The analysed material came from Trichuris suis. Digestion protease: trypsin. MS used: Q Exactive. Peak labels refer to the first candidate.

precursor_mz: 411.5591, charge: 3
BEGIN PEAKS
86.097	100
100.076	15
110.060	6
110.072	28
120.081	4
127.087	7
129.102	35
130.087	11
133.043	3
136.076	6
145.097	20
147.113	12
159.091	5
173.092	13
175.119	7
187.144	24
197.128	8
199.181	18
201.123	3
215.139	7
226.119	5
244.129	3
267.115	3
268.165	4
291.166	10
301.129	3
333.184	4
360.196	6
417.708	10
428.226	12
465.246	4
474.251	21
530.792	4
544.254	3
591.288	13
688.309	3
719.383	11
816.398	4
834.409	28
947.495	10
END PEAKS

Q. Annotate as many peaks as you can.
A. y1 +K (147.113); y3 +GS (291.166); y4 +H (428.226); y5 +Y (591.288); y6 +K (719.383); y6^2 (360.196); y7 +D (834.409); y7^2 (417.708); y8 +I (947.495); y8^2 (474.251); y9^2 +I (530.792); b2 +AT (173.092); y1-H2O (129.102); y1-NH3 (130.087); y7-H2O (816.398); y8-H2O^2 (465.246); b3-H2O (268.165); a2 (145.097); int(TI-CO) (187.144); int(TI-H2O) (197.128); int(TI) (215.139); int(DK) (244.129); int(YH) (301.129); int(DKYH) (544.254); immonium L/I (86.097); immonium H (110.072); immonium Y (136.076)

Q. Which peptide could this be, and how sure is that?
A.
1. ATIIDKYHGSK 0.99

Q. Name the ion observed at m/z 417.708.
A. m/z 417.708 is identified as y7^2, representing the last 7 residues (DKYHGSK), charge 2+.